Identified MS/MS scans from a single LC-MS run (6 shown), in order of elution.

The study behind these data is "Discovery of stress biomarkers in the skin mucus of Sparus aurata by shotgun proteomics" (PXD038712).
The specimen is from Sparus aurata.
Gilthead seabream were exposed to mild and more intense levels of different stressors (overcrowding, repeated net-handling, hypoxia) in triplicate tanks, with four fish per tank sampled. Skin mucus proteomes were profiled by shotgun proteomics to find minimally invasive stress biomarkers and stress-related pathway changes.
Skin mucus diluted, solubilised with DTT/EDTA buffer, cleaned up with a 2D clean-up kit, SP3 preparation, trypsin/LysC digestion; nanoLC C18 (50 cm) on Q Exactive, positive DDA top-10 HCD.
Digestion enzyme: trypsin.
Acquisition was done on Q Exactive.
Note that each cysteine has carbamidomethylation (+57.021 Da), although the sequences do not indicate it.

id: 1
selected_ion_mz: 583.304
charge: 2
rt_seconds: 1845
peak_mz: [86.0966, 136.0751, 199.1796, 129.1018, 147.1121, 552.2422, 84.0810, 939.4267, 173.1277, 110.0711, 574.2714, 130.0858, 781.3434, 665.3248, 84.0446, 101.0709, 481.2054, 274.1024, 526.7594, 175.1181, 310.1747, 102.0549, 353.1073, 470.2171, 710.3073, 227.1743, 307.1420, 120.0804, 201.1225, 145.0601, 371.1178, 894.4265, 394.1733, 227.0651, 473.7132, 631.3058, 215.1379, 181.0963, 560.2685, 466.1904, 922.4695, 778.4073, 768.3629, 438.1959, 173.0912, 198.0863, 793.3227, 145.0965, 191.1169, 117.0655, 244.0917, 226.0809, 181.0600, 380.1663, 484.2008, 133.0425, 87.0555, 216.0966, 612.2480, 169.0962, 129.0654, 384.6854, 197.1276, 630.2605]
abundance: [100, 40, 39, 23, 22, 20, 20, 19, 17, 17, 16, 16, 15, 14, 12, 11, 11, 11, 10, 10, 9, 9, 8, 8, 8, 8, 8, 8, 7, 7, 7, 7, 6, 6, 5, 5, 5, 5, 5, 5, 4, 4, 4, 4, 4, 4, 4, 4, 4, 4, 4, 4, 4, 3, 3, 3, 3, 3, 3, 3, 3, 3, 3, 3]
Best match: IIGNHASYYK
Posterior probability: 99%
Chemical formula: C54H80N14O15
Theoretical neutral mass: 1164.5928 Da
Share of listed intensity explained: 53%
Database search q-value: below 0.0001
Annotation: 84.08 is immonium K-17, 86.10 is immonium L/I, 87.06 is immonium N, 110.07 is immonium H, 129.10 is y(1)-18, 130.09 is y(1)-17, 136.08 is immonium Y, 147.11 is y(1), 199.18 is a(2), 227.17 is b(2), 310.17 is y(2), 380.17 is internal-GNHA, 384.69 is y(6)^2, 470.22 is y(8)^2, 526.76 is y(9)^2, 560.27 is y(4), 631.31 is y(5), 768.36 is y(6), 939.43 is y(8)

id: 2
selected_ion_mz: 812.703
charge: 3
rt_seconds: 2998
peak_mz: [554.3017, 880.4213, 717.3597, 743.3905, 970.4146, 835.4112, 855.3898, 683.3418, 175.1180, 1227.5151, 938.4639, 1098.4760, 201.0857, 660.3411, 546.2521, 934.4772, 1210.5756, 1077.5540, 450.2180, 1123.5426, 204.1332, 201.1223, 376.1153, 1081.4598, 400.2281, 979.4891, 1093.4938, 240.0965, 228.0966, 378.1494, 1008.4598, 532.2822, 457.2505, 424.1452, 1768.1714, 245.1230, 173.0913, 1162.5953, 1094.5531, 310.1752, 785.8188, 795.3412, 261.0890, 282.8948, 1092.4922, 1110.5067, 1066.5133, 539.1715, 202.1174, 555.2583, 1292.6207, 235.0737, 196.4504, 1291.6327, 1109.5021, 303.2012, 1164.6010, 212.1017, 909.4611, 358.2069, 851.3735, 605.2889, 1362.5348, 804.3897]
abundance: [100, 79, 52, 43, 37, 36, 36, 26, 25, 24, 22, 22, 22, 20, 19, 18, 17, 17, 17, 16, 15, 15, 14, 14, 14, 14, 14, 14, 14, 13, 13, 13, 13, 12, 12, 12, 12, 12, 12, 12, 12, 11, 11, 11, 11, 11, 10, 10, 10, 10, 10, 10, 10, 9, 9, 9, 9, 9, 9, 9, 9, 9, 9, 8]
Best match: SM(ox)SSGGYGGGGRRSGSVYGGAGGSGVR
Posterior probability: 90%
Chemical formula: C96H154N36O37S
Theoretical neutral mass: 2435.0996 Da
Share of listed intensity explained: 25%
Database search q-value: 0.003
Annotation: 175.12 is y(1), 235.07 is b(2), 400.23 is y(4)-18, 457.25 is y(5)-18, 532.28 is y(6), 660.34 is y(8), 717.36 is y(9), 851.37 is b(18)-18^2, 880.42 is y(10), 979.49 is y(11), 1066.51 is y(12), 1123.54 is y(13), 1210.58 is y(14)

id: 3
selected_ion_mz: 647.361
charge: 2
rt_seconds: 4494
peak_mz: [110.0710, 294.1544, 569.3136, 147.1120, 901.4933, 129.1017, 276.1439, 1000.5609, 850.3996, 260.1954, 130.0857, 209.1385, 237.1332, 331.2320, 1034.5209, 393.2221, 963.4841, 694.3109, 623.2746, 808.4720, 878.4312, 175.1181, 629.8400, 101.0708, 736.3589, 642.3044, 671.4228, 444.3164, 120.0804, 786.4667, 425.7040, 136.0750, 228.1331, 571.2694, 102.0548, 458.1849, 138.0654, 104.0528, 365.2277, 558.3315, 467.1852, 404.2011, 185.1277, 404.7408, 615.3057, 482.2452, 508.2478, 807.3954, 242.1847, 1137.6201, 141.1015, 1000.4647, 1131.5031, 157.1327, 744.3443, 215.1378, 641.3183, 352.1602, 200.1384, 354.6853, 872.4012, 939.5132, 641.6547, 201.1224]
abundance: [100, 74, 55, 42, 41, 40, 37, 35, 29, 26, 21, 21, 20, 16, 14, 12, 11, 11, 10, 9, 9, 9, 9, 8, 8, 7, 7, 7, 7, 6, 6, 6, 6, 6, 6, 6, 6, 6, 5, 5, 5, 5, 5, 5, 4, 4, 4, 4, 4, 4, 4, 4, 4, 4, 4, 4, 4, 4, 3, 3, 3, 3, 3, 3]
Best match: GVHVDDINLALK
Posterior probability: 99%
Chemical formula: C57H96N16O18
Theoretical neutral mass: 1292.7089 Da
Share of listed intensity explained: 80%
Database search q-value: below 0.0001
Annotation: 110.07 is immonium H, 129.10 is a(2), 130.09 is y(1)-17, 147.11 is y(1), 157.13 is internal-LA-28, 185.13 is internal-LA, 200.14 is internal-IN-28, 209.14 is internal-VH-28, 228.13 is internal-IN, 237.13 is internal-VH, 242.18 is y(2)-18, 260.20 is y(2), 276.14 is b(3)-18, 294.15 is b(3), 331.23 is y(3), 352.16 is internal-HVD, 365.23 is a(4), 393.22 is b(4), 425.70 is b(8)^2, 444.32 is y(4), 458.18 is internal-DDIN, 467.19 is internal-HVDD, 482.25 is b(9)^2, 508.25 is b(5), 569.31 is y(10)^2, 623.27 is b(6), 736.36 is b(7), 786.47 is y(7), 850.40 is b(8), 901.49 is y(8), 963.48 is b(9), 1000.56 is y(9), 1034.52 is b(10), 1137.62 is y(10)
Likely also present: RSELEEQQMHLNVGLR, charge 3, m/z 647.00; its peaks: 175.12 is y(1), 558.33 is y(5), 615.31 is b(5), 744.34 is b(6), 808.47 is y(7), 872.40 is b(7), 939.51 is y(8), 1000.46 is b(8), 1131.50 is b(9)

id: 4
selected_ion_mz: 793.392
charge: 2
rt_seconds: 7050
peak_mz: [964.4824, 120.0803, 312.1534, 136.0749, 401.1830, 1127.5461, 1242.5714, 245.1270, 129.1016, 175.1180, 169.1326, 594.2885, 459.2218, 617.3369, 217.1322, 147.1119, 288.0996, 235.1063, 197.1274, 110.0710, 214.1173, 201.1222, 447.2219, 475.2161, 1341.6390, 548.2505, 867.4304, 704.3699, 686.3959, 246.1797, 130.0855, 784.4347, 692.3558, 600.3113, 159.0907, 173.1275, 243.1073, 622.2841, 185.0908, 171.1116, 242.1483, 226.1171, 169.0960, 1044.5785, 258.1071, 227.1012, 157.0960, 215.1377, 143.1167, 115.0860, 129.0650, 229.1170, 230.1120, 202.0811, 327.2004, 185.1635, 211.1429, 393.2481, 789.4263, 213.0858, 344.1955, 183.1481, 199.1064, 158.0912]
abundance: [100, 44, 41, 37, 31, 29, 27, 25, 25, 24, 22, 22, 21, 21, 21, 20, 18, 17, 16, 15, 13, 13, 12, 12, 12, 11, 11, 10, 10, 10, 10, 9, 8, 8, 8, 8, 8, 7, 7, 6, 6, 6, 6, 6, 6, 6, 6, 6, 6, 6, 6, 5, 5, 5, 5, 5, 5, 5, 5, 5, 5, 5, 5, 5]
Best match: FPVDYPYSPPTFR
Posterior probability: 99%
Chemical formula: C78H104N16O20
Theoretical neutral mass: 1584.7613 Da
Share of listed intensity explained: 61%
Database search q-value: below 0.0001
Annotation: 120.08 is immonium F, 136.07 is immonium Y, 157.10 is internal-SP-28, 158.09 is y(1)-17, 169.13 is internal-PV-28, 171.11 is internal-PT-28, 175.12 is y(1), 185.09 is internal-SP, 197.13 is internal-PV, 199.11 is internal-PT, 217.13 is a(2), 245.13 is b(2), 312.15 is internal-PVD, 344.20 is b(3), 459.22 is b(4), 475.22 is internal-PVDY, 594.29 is a(5), 600.31 is y(5)-17, 617.34 is y(5), 622.28 is b(5), 704.37 is y(6), 867.43 is y(7), 964.48 is y(8), 1127.55 is y(9), 1242.57 is y(10), 1341.64 is y(11)

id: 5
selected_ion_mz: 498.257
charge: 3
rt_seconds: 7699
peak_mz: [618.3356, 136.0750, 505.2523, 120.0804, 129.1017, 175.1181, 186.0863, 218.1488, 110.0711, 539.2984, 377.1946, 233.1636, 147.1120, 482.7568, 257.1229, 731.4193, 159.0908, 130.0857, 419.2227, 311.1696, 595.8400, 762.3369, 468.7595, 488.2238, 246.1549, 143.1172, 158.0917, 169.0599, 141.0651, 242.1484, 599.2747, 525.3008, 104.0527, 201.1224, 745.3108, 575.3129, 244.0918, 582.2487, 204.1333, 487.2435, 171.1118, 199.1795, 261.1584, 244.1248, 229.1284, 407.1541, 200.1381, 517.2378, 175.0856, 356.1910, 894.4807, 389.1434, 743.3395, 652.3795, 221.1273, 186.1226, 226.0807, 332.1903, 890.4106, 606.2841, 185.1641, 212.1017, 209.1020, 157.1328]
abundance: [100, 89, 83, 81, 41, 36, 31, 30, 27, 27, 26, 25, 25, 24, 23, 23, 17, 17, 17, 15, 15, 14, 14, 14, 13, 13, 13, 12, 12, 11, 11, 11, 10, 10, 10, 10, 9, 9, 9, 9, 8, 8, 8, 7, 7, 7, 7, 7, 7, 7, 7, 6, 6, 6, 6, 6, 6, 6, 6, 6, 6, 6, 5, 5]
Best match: ANAVENYLIQMAR
Posterior probability: 99%
Chemical formula: C64H105N19O20S
Theoretical neutral mass: 1491.7504 Da
Share of listed intensity explained: 53%
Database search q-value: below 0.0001
Annotation: 104.05 is immonium M, 136.08 is immonium Y, 143.12 is internal-AV-28, 158.09 is a(2), 169.06 is b(2)-17, 171.11 is internal-AV, 175.12 is y(1), 186.09 is b(2), 226.08 is internal-EN-18, 229.13 is a(3), 242.15 is internal-IQ, 244.09 is internal-EN, 246.15 is y(2), 257.12 is b(3), 356.19 is b(4), 377.19 is y(3), 389.14 is internal-ENY-18, 407.15 is internal-ENY, 487.24 is y(4)-18, 488.22 is y(4)-17, 505.25 is y(4), 582.25 is b(6)-17, 599.27 is b(6), 618.34 is y(5), 731.42 is y(6), 745.31 is b(7)-17, 762.34 is b(7), 894.48 is y(7)

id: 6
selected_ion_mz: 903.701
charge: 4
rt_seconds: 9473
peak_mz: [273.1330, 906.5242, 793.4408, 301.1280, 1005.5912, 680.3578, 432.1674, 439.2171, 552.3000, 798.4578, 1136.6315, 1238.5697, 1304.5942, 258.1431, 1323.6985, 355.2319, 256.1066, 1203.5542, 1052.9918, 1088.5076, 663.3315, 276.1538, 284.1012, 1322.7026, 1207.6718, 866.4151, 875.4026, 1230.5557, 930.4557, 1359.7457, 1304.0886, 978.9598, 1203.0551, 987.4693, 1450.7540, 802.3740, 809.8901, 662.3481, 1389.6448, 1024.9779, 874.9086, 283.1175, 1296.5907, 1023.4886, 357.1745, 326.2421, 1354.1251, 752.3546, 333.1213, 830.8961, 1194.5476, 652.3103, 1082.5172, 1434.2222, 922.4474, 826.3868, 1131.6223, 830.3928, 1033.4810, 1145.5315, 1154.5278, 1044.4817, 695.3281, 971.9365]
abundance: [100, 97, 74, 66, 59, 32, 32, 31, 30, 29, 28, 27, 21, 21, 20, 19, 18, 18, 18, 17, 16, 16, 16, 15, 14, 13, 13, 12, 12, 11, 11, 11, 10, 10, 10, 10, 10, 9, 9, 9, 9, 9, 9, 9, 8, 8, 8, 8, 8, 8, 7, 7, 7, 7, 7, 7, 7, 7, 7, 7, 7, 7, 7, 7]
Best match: NWMNSLGVNPHVNHLYGDLQDAMVILQLYEK
Posterior probability: 90%
Chemical formula: C162H247N43O47S2
Theoretical neutral mass: 3610.7701 Da
Share of listed intensity explained: 72%
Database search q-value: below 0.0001
Annotation: 258.14 is y(2)-18, 273.13 is a(2), 276.15 is y(2), 283.12 is b(2)-18, 284.10 is b(2)-17, 301.13 is b(2), 326.24 is internal-VIL, 333.12 is internal-MNS, 355.23 is internal-ILQ, 357.17 is internal-DLQ, 432.17 is b(3), 439.22 is y(3), 552.30 is y(4), 662.35 is y(5)-18, 663.33 is y(5)-17, 680.36 is y(5), 793.44 is y(6), 802.37 is b(21)^3, 906.52 is y(7), 1005.59 is y(8), 1136.63 is y(9), 1145.53 is b(20)^2, 1194.55 is b(21)-17^2, 1203.06 is b(21)^2, 1203.55 is b(21)^2 13C, 1207.67 is y(10), 1238.57 is b(22)^2, 1304.09 is b(23)^2, 1304.59 is b(23)^2 13C, 1322.70 is y(11), 1323.70 is y(11) 13C, 1450.75 is y(12)